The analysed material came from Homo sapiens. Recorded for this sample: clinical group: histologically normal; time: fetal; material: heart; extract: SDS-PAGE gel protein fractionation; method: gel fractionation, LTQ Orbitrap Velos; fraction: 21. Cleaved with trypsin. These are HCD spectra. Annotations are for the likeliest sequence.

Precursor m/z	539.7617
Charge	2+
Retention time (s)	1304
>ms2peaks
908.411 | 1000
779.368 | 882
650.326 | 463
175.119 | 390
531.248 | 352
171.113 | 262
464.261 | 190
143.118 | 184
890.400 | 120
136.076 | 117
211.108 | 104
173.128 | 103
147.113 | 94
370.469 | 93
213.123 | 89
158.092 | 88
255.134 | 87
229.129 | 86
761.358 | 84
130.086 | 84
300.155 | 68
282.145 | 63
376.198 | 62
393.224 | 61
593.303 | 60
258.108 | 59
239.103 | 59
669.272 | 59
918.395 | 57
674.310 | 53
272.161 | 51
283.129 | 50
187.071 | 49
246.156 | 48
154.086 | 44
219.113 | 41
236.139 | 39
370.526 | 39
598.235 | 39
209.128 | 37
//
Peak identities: a1 = 143.118 | y1-NH3 = 158.092 | b1 = 171.113 | y1 = 175.119 | internal EG = 187.071 | internal AF = 219.113 | y2-NH3 = 229.129 | y2 = 246.156 | internal GEA = 258.108 | a2 = 272.161 | b2-H2O = 282.145 | b2-NH3 = 283.129 | b2 = 300.155 | y3-NH3 = 376.198 | y3 = 393.224 | y4 = 464.261 | precursor-NH3^2+ = 531.248 | y5 = 593.303 | b5-NH3 = 598.235 | y6 = 650.326 | b6-NH3 = 669.272 | y7-H2O = 761.358 | y7 = 779.368 | y8-H2O = 890.400 | y8 = 908.411
First choice: [+42.0106]-KEEGEAFAR
Certainty: 0.99
Mods: acetylation on the N-terminus
Molecular formula: C46H71N13O17
Theoretical neutral mass: 1077.5091 Da
Share of listed intensity explained: 81%
Backbone bonds with an ion: 8 of 8
Neutral mass: 1077.509 Da